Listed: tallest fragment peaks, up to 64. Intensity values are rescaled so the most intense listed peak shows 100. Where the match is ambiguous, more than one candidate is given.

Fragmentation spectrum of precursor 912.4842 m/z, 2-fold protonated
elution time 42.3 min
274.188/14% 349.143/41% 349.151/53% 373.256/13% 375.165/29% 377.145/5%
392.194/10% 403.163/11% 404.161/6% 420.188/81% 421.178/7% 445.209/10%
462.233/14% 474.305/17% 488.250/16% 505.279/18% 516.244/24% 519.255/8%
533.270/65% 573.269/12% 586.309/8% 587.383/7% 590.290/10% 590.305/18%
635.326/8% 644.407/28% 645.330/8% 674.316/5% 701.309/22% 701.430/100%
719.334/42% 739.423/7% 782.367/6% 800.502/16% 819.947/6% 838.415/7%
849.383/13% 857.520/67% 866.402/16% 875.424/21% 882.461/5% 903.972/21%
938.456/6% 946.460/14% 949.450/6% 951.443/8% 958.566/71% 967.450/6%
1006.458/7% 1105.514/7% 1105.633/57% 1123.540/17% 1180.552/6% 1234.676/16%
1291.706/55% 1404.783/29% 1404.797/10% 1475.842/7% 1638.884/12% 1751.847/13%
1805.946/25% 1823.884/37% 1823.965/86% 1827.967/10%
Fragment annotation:
mz,ion
274.19,y2
373.26,y3
474.31,y4
587.38,y5
644.41,y6
701.43,y7
800.50,y8
857.52,y9
958.57,y10
1105.63,y11
1234.68,y12
1291.71,y13
1404.78,y14
1638.88,y16
819.95,y16^2
349.15,b3
420.19,b4
533.27,b5
590.29,b6
719.33,b7
866.40,b8
967.45,b9
1123.54,b11
1180.55,b12
403.16,b4-17
516.24,b5-17
573.27,b6-17
849.38,b8-17
949.45,b9-18
1006.46,b10-18
392.19,a4
505.28,a5
903.97,p-17^2
1823.97,p
462.23,int(NYAL)
First choice: ANYALGEFTGVGGLTVVR
Estimated probability: 0.99
Chemical formula: C82H130N22O25
Monoisotopic mass: 1822.9577 Da
Mass error: -2.1 ppm
Share of listed intensity explained: 73%
Cleavages seen: 15 of 17
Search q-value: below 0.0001
Protein: Uncharacterized protein (CCNA_03082, A0A0H3CDW3)
Residues: 61-78
Species: Caulobacter vibrioides
Residues whose order the peaks leave open: A1-N2, V17-R18

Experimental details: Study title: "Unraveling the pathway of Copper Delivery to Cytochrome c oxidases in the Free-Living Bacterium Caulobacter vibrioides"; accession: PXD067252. Origin (species): Caulobacter vibrioides NA1000. Conditions of this sample: strain: NA1000; material: whole cells. Enzyme used for proteolysis: trypsin. Tandem mass spectra were obtained on timsTOF Pro.